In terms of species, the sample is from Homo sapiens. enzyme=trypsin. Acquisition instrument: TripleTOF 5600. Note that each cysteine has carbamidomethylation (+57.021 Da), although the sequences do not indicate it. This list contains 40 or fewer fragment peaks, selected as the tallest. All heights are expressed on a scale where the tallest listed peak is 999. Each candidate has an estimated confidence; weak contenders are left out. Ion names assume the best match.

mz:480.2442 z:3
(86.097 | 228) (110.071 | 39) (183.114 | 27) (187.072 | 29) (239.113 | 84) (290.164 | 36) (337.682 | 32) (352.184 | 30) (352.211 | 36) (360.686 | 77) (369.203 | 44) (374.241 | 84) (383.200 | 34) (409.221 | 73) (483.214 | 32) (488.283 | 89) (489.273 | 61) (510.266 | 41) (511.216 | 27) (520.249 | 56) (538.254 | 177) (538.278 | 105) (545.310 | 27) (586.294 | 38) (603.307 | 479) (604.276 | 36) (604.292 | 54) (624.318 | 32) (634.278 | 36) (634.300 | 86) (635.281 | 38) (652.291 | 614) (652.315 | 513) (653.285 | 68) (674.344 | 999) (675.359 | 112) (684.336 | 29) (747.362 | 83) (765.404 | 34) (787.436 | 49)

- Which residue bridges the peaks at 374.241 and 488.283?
  Taking the difference yields 114.042, in agreement with asparagine (N), residue mass 114.043.

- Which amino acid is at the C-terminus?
  Lysine, K.

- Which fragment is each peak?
  374.241 = y4, 488.283 = y5, 603.307 = y6, 674.344 = y7, 337.682 = y7++, 787.436 = y8, 239.113 = b2, 409.221 = b4, 538.254 = b5, 652.315 = b6, 765.404 = b7, 383.200 = b7++, 586.294 = y6-NH3, 520.249 = b5-H2O, 634.300 = b6-H2O, 635.281 = b6-NH3, 510.266 = a5, 187.072 = internal GE, 86.097 = Imm-L/I, 110.071 = Imm-H

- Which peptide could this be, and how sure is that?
  HTLGENIADNGGLK
Confidence: 0.99
Alternative assignments: none

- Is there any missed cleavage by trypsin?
  Missed cleavages: none.

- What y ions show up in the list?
  y4, y5, y6, y7 and y8.